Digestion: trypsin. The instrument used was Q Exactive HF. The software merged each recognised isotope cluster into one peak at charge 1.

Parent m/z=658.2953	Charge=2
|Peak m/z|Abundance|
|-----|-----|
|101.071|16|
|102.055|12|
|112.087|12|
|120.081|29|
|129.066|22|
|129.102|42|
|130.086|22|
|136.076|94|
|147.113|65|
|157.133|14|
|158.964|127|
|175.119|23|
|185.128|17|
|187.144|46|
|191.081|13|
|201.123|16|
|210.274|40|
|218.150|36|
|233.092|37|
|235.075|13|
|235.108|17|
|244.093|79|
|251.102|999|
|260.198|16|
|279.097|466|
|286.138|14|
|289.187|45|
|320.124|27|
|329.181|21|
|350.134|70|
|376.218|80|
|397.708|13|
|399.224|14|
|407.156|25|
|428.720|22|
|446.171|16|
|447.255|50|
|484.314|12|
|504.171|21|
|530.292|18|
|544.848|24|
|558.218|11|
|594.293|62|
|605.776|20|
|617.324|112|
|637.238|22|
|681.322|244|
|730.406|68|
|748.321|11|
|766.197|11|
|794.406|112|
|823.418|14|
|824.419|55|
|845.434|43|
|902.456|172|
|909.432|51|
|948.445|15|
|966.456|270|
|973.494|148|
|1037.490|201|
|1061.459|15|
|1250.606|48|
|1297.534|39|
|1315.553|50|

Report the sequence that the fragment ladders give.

Given a precursor m/z of 658.2953 and a charge of 2+, the neutral mass equals 1314.576 Da.

y series read C-terminus first; origin at water plus a proton (19.018):
y1 147.113: +128.095 = K
y2 218.150: +71.037 = A
y3 289.187: +71.037 = A
y4 376.218: +87.031 = S
y5 447.255: +71.037 = A
y6 594.293: +147.038 = M(+15.99)
y7 681.322: +87.029 = S
y8 794.406: +113.084 = L/I
y9 909.432: +115.026 = D
y10 966.456: +57.024 = G
y11 1037.490: +71.034 = A
From the final y ion to the whole peptide (MH+): 278.09 = perhaps D + Y, or F + M, or M + M(+15.99) (order unknown)

From the N-terminus, the b series, with one proton (1.007) as its origin:
b2 279.097: +278.090 = perhaps D + Y, or F + M, or M + M(+15.99) (order unknown)
b3 350.134: +71.037 = A
b4 407.156: +57.022 = G

What the steps support is <278.090>AGDLSM[+15.9949]ASAAK; they leave the rest open. L = Leu or Ile.

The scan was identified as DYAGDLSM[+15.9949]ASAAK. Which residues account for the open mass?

The gap of 278.090 is DY, calculated 278.090.
The whole peptide comes to 1314.576 Da, against 1314.576 measured.

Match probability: 99%
Peak assignments: internal-AG-28 = 101.071, internal-AG = 129.066, y(1)-18 = 129.102, y(1)-17 = 130.086, Imm-Y = 136.076, y(1) = 147.113, y(2)-17 = 201.123, y(2) = 218.150, internal-SM[+15.9949] = 235.075, internal-YA = 235.108, internal-AGD = 244.093, a(2) = 251.102, b(2) = 279.097, internal-GDL = 286.138, y(3) = 289.187, b(3) = 350.134, y(4) = 376.218, y(8)(2+) = 397.708, b(4) = 407.156, y(5) = 447.255, b(5)-18 = 504.171, y(6)-64 = 530.292, y(6) = 594.293, y(7)-64 = 617.324, y(7) = 681.322, y(8)-64 = 730.406, y(8) = 794.406, y(9)-64 = 845.434, y(10)-64 = 902.456, y(9) = 909.432, y(10)-18 = 948.445, y(10) = 966.456, y(11)-64 = 973.494, y(11) = 1037.490